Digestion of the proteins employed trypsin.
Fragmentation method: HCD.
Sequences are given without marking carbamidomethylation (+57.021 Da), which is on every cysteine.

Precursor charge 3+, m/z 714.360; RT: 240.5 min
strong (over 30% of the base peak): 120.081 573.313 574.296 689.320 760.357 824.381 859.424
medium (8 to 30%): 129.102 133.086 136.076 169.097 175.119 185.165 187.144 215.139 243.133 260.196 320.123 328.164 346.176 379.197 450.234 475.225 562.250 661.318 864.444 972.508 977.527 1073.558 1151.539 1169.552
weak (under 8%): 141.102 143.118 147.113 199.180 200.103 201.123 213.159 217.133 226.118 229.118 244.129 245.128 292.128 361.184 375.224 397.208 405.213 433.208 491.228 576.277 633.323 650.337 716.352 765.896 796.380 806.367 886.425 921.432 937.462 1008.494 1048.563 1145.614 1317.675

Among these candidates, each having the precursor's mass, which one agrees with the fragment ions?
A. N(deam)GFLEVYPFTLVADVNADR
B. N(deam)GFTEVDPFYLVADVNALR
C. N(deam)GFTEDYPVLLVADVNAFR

(A)

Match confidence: 98%
Fragment ions: 760.357 y7 | 120.081 F immonium | 689.320 y6 | 859.424 y8 | 574.296 y5 | 824.381 b7 | 175.119 y1 | 328.164 internal-PFT-H2O | 475.225 y4 | 661.318 b6 | 136.076 Y immonium | 972.508 y9 | 320.123 b3 | 215.139 internal-TL | 1073.558 y10 | 187.144 internal-TL-CO | 1151.539 b10-H2O | 562.250 b5 | 346.176 internal-PFT | 243.133 internal-LE | 185.165 internal-LV-CO | 1169.552 b10 | 292.128 a3 | 433.208 b4 | 650.337 y12-H2O^2+ | 217.133 internal-PF-CO | 201.123 internal-EV-CO | 245.128 internal-PF | 405.213 a4 | 229.118 internal-EV | 361.184 y3 | 633.323 a6 | 921.432 b8 | 806.367 b7-H2O | 1317.675 y12 | 213.159 internal-LV